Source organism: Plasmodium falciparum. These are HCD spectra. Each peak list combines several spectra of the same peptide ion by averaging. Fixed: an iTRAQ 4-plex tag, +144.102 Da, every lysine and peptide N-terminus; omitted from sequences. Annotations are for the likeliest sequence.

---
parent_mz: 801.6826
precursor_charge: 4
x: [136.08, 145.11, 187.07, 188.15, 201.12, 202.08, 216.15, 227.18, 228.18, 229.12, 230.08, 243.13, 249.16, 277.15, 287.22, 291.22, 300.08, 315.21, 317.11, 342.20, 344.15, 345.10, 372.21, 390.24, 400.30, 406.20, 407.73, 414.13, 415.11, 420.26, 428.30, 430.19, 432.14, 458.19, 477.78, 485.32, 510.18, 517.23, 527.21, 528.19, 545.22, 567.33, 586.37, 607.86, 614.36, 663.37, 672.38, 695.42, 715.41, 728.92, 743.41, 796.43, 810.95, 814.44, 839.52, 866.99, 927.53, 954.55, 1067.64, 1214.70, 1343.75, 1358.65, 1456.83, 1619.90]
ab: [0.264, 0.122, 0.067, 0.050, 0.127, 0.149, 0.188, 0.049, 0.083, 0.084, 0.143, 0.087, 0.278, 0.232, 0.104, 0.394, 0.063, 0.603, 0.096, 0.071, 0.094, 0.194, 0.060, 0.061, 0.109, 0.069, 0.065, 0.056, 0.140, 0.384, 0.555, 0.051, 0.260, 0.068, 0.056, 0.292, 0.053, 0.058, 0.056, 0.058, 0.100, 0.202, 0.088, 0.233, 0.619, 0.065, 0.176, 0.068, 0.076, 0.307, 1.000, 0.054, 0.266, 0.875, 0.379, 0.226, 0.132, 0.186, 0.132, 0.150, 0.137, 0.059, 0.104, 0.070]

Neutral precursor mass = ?
3202.701 Da, from (m/z − 1.00728) × 4.

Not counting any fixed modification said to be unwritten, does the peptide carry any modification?
No reportable modification.

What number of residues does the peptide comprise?
Length: 24 residues.

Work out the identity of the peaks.
291.22 [y1 +K], 567.33 [y3 +FE], 839.52 [y4 +K], 954.55 [y5 +D], 477.78 [y5++], 1067.64 [y6 +L], 1214.70 [y7 +F], 607.86 [y7++], 1343.75 [y8 +E], 672.38 [y8++], 1456.83 [y9 +L], 728.92 [y9++], 1619.90 [y10 +Y], 866.99 [y11++ +L], 216.15 [b1 +A], 315.21 [b2 +V], 428.30 [b3 +I], 485.32 [b4 +G], 614.36 [b5 +E], 743.41 [b6 +E], 814.44 [b7 +A], 927.53 [b8 +L], 1358.65 [b12], 663.37 [y8-H2O++], 796.43 [b7-H2O], 188.15 [a1], 287.22 [a2], 400.30 [a3], 586.37 [a5], 715.41 [a6], 187.07 [int(GE)], 201.12 [int(LS)], 202.08 [int(SN)], 227.18 [int(IL)], 229.12 [int(DI)], 230.08 [int(ND)], 243.13 [int(LE)], 249.16 [int(LY-CO)], 277.15 [int(LY)], 317.11 [int(SND)], 342.20 [int(DIL)], 344.15 [int(DDI)], 345.10 [int(NDD)], 390.24 [int(ILY)], 406.20 [int(YLE)], 430.19 [int(LSND)], 432.14 [int(SNDD)], 458.19 [int(NDDI)], 136.08 [Imm-Y], 145.11 [cleaved tag]

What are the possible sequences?
AVIGEEALSNDDILYLEFLDKFEK - 99%

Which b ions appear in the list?
b1, b2, b3, b4, b5, b6, b7, b8 and b12.

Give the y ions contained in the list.
y1, y3, y4, y5, y6, y7, y8, y9, y10 and y11.

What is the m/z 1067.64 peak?
m/z 1067.64: y6, the last 6 residues (LDKFEK), charge 1+.